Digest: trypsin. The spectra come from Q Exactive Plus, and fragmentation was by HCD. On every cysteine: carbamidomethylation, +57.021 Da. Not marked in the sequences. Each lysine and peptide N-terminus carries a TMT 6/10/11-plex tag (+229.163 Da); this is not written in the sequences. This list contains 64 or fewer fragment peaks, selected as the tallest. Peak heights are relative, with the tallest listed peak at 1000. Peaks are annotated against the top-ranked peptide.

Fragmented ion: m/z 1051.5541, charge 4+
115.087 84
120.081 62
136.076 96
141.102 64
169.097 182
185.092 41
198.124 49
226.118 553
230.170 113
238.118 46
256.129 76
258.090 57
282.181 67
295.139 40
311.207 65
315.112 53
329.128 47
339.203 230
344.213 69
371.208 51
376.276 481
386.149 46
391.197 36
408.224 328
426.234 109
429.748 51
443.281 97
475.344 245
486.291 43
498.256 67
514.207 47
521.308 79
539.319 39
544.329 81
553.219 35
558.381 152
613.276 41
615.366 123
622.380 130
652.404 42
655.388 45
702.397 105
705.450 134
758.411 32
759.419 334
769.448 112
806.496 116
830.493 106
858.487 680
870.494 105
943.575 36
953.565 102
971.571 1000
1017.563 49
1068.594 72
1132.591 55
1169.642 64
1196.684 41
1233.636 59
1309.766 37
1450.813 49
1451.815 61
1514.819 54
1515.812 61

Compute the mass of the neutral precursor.
Computed: 4202.187 Da. Method: (m/z − 1.00728) × 4.

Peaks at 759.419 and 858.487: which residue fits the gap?
Peak-to-peak difference 99.068; matches valine (V), residue mass 99.068.

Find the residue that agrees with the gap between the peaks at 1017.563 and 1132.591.
The step is 115.028; aspartate (D) has residue mass 115.027 and matches it.

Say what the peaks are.
y1 +K = 376.276, y2 +V = 475.344, y3 +M[Oxidation] = 622.380, y4 +F = 769.448, y5 +T = 870.494, y6 +F = 1017.563, y7 +D = 1132.591, y8 +T = 1233.636, y11 +PAL = 1514.819, b1 +N = 344.213, b2 +V = 443.281, b3 +T = 544.329, b4 +A = 615.366, b5 +S = 702.397, b6 +G = 759.419, b7 +V = 858.487, b8 +I = 971.571, b10 +PQ = 1196.684, b11 +I = 1309.766, y3-CH4SO = 558.381, y4-CH4SO = 705.450, y5-CH4SO = 806.496, y7-CH4SO = 1068.594, y8-CH4SO = 1169.642, y11-CH4SO = 1450.813, b8-H2O = 953.565, a7 = 830.493, a8 = 943.575, internal PA-CO = 141.102, internal PA = 169.097, internal SP = 185.092, internal PQ-CO = 198.124, internal PQ = 226.118, internal SPA-H2O = 238.118, internal SPA = 256.129, internal PC = 258.090, internal PAL = 282.181, internal GPC = 315.112, internal PCA = 329.128, internal IPQ = 339.203, internal GPCA = 386.149, internal GAVY = 391.197, internal PQIS = 426.234, internal PALTD = 498.256, internal PCAGGA = 514.207, internal PQISL = 539.319, internal PQISLI = 652.404, F immonium = 120.081, Y immonium = 136.076, whole tag = 230.170, y11-CH4SO iso1 = 1451.815, y11 iso1 = 1515.812

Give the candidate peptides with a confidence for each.
1. NVTASGVIPQISLIM[Oxidation]GPCAGGAVYSPALTDFTFM[Oxidation]VK - high, 99%

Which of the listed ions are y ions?
y1, y2, y3, y4, y5, y6, y7, y8 and y11.